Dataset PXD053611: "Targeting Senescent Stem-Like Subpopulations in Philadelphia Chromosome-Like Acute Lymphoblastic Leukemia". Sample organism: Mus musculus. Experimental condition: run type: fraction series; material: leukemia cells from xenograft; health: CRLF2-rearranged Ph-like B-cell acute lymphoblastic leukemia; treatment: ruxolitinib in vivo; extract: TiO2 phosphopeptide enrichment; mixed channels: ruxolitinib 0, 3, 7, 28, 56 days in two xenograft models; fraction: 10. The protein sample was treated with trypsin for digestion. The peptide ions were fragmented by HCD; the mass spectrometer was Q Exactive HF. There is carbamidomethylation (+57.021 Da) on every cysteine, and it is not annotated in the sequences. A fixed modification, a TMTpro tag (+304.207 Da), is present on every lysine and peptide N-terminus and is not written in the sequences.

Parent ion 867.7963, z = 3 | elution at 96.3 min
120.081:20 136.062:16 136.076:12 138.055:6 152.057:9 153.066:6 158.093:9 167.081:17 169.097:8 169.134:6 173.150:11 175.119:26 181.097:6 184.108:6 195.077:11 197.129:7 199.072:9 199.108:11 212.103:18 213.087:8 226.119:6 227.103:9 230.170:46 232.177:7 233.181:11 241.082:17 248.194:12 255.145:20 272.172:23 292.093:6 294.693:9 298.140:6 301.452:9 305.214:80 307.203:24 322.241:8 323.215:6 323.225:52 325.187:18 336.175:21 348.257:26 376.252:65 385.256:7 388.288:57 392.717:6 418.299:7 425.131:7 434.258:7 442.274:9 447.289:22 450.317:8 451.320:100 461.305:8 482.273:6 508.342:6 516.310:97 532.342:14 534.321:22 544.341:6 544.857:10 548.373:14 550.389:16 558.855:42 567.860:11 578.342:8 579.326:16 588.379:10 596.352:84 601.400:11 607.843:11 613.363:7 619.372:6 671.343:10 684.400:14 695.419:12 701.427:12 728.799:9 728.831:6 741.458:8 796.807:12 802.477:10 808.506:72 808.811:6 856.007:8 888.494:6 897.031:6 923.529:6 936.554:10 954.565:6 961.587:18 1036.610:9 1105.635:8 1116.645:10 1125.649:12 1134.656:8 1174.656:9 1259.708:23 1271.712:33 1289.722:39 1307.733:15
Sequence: AAS(ph)PAKPSS(ph)LDLVPNLPR [85%] / AAS(ph)PAKPS(ph)SLDLVPNLPR [10%]
The peaks do not settle the modification site.
PTMs: phosphorylation on S3 and phosphorylation on S9
Molecular formula: C97[13C]14H189N25[15N]4O37P2
Monoisotopic mass: 2600.3626 Da
Bonds covered: 11 of 17
Species: Mus musculus
Marked peaks for the first candidate: 516.310 -> b3-H3PO4, 596.352 -> y5, 305.214 -> whole tag, 808.506 -> y7, 376.252 -> b1, 558.855 -> b6-H3PO4++, 1289.722 -> y12-H3PO4, 348.257 -> a1, 175.119 -> y1, 272.172 -> y2, 447.289 -> b2, 255.145 -> y2-NH3, 325.187 -> internal PNL, 579.326 -> y5-NH3, 684.400 -> b5-H3PO4, 695.419 -> y6, 607.843 -> b6++, 601.400 -> internal PAK, 1036.610 -> y9, 158.093 -> y1-NH3, 1105.635 -> y10-H3PO4, 613.363 -> b4-H3PO4, 385.256 -> y3, 923.529 -> y8, 482.273 -> y4-NH3, 897.031 -> y14-H3PO4++